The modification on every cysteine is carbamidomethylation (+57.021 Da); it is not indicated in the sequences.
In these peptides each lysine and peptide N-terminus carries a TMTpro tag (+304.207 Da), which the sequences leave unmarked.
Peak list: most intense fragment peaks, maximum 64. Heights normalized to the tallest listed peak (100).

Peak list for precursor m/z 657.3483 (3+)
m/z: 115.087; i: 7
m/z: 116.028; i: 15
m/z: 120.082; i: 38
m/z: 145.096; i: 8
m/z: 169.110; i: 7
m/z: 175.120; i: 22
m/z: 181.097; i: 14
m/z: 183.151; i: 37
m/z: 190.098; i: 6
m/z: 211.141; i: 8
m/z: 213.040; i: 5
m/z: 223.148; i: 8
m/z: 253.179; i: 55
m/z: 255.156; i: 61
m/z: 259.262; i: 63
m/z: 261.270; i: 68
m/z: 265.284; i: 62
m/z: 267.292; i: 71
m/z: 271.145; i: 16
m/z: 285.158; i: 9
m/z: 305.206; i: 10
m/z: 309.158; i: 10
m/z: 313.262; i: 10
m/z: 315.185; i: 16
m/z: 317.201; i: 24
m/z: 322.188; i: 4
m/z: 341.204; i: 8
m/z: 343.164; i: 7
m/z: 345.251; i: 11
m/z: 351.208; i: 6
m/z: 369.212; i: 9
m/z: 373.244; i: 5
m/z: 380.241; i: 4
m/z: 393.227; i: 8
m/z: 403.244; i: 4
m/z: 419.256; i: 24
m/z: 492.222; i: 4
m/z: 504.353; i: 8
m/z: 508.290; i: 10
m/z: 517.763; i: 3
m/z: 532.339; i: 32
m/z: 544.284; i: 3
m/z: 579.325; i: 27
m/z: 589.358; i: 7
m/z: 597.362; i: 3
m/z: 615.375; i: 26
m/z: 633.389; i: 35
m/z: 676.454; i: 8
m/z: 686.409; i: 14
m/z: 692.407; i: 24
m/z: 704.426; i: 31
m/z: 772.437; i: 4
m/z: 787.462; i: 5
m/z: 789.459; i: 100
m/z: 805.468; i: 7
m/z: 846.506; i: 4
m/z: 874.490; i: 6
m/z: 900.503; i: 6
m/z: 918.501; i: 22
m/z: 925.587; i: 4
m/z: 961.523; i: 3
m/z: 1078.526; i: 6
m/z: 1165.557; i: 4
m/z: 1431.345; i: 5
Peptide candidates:
- NLTATSCEPLASVFR - 0.99
Modified residues: only the fixed ones; Molecular formula: C79[13C]7H141N21[15N]2O27S; Mass error: -1.7 ppm; Explained intensity: 41%; Bond coverage: 13 of 14; Source protein: Ribonuclease inhibitor (Rnh1, A0A061IDQ0); Location: 186-200; Protein's organism: Cricetulus griseus; Observed mass: 1969.023 Da; Cleavage: one end was not made by the enzyme; Order not shown by the fragments: S12-V13
Labelled peaks:
| m/z | ion |
|---|---|
| 120.082 | immonium F |
| 175.120 | y(1) |
| 322.188 | y(2) |
| 369.212 | internal PLAS |
| 403.244 | y(3)-18 |
| 419.256 | b(1) |
| 504.353 | a(2) |
| 508.290 | y(4) |
| 532.339 | b(2) |
| 579.325 | y(5) |
| 615.375 | b(3)-18 |
| 633.389 | b(3) |
| 686.409 | b(4)-18 |
| 692.407 | y(6) |
| 704.426 | b(4) |
| 772.437 | y(7)-17 |
| 787.462 | b(5)-18 |
| 789.459 | y(7) |
| 805.468 | b(5) |
| 874.490 | b(6)-18 |
| 900.503 | y(8)-18 |
| 918.501 | y(8) |
| 1078.526 | y(9) |
| 1165.557 | y(10) |

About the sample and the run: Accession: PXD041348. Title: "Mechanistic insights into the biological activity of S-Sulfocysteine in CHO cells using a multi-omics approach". Material from Cricetulus griseus was analysed. Experimental condition: run type: fraction series; strain: CHO-K1 GS; material: cells; extract: tryptic peptides, high pH reversed-phase fraction; fraction: fraction 3. Protein digestion was performed with trypsin. Data were collected on timsTOF Pro.